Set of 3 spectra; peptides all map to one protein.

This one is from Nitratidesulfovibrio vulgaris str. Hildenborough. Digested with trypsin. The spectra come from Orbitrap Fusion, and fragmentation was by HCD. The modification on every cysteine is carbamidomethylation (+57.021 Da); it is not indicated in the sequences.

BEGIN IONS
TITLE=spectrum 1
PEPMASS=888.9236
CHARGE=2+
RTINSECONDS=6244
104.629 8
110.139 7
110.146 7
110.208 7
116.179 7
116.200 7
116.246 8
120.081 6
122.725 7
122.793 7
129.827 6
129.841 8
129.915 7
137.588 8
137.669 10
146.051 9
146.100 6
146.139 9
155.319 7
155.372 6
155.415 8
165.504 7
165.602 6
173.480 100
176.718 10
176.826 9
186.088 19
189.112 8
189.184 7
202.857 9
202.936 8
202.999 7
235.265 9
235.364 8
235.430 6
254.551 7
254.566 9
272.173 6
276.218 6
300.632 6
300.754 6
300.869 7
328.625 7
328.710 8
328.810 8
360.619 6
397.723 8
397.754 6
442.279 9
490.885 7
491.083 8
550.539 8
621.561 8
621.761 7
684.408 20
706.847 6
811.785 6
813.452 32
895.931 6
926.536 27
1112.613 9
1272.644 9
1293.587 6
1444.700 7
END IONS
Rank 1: GQFGDCWIEIEGLPR (0.99)
Marked peaks:
813.45  y7
926.54  y8
684.41  y6
186.09  b2
442.28  y4
1272.64  y10
1112.61  y9
1444.70  y12
120.08  imm. F
272.17  y2

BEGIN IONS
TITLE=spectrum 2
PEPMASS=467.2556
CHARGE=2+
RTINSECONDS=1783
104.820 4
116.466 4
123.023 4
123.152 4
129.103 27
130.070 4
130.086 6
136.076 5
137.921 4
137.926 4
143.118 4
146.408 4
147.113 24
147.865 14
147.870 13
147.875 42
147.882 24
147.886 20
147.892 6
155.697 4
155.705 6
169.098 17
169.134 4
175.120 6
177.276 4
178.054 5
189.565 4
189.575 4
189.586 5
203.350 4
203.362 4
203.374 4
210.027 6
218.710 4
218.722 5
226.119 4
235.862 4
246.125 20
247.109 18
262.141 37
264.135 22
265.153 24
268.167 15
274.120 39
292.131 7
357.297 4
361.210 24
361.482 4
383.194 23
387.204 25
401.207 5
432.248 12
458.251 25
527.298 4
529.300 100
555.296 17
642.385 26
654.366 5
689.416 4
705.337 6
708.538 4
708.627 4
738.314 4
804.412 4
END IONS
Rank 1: QYIPAVDK (0.99)
Marked peaks:
529.30  y5
274.12  b2-18
262.14  y2
129.10  y1-18
642.39  y6
458.25  prec-18^2
387.20  b3-18
265.15  y5^2
147.11  y1
361.21  y3
383.19  int PAVD
264.14  a2
555.30  b5-18
169.10  int PA
268.17  int PAV
432.25  y4
292.13  b2
130.09  y1-17
654.37  b6-18
136.08  imm. Y

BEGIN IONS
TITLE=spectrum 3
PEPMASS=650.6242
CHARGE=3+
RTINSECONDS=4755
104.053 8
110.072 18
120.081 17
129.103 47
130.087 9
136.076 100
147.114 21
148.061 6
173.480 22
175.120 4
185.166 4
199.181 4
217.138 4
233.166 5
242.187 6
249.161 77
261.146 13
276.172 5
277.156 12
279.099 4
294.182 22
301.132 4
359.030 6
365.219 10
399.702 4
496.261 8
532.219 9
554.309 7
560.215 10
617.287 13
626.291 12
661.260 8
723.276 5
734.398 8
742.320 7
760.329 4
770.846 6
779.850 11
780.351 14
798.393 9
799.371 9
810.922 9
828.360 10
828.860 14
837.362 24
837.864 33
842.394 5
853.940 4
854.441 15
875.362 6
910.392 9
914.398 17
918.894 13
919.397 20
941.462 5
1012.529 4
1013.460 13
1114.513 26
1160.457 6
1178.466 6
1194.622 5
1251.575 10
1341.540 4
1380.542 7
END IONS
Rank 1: LYDGSYHTVDSSEMAFK (0.99)
Marked peaks:
136.08  imm. Y
249.16  a2
129.10  y1-18
837.86  y15^2 M+1
1114.51  y10
837.36  y15^2
294.18  y2
147.11  y1
919.40  b8-18
110.07  imm. H
120.08  imm. F
914.40  y8
780.35  y14^2 M+1
828.86  y15-18^2 M+1
1013.46  y9
918.89  y16^2
617.29  y11-18^2
277.16  b2
626.29  y11^2
779.85  y14^2
1251.58  y11
828.36  y15-18^2
365.22  y3
130.09  y1-17
799.37  y7
496.26  y4
104.05  imm. M
770.85  y14-18^2
276.17  y2-18
279.10  int YD
301.13  int YH

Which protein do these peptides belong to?
Elongation factor G (DVU_0881, Q72DP8).

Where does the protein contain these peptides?
GQFGDCWIEIEGLPR (495-509), QYIPAVDK (527-534), LYDGSYHTVDSSEMAFK (557-573).

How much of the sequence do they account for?
A total of 40 of 688 residues (6%).